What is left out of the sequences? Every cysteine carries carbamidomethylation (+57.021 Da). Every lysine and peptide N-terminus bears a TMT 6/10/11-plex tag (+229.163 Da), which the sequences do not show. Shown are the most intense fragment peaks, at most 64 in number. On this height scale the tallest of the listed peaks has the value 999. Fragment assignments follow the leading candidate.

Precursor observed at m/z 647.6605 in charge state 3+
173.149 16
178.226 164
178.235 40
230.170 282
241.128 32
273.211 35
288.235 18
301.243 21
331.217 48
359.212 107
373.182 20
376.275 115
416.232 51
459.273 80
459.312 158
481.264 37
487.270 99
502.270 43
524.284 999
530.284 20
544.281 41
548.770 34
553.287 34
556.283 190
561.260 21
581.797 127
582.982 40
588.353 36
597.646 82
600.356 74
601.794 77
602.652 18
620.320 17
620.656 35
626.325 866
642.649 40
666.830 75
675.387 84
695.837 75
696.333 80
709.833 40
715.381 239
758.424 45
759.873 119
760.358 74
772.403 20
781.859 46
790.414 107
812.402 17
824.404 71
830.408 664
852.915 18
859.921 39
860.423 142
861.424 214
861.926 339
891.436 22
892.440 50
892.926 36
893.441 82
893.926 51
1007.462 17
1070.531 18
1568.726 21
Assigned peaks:
376.275,y1
556.283,y7^2+
359.212,b1
416.232,b2
487.270,b3
600.356,b4
715.381,b5
830.408,b6
544.281,b8^2+
601.794,b9^2+
709.833,b11^2+
459.312,y2-64
588.353,y3-64
675.387,y4-64
790.414,y5-64
524.284,y7-64^2+
812.402,b6-18
1070.531,b8-17
331.217,a1
459.273,a3
626.325,precursor-64^3+
373.182,internal DTR
230.170,cleaved tag
Best match: EGALDDTRDSEM[Oxidation]K
Estimated confidence: very strong
Also possible: none in contention
Mods: oxidation on M12; Calculated monoisotopic mass: 1939.9563 Da; Mass error: +1.8 ppm; Matched intensity: 64%; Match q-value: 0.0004; From protein: Clusterin (Clu, P05371); Taxon: Rattus norvegicus; Neutral mass: 1939.960 Da; Residues the ladder does not order: T7-R8, S10-E11

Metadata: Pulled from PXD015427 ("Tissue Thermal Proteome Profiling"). The sample under study is from Rattus norvegicus. Enzyme used for proteolysis: trypsin. How were the spectra acquired? On Q Exactive, using HCD.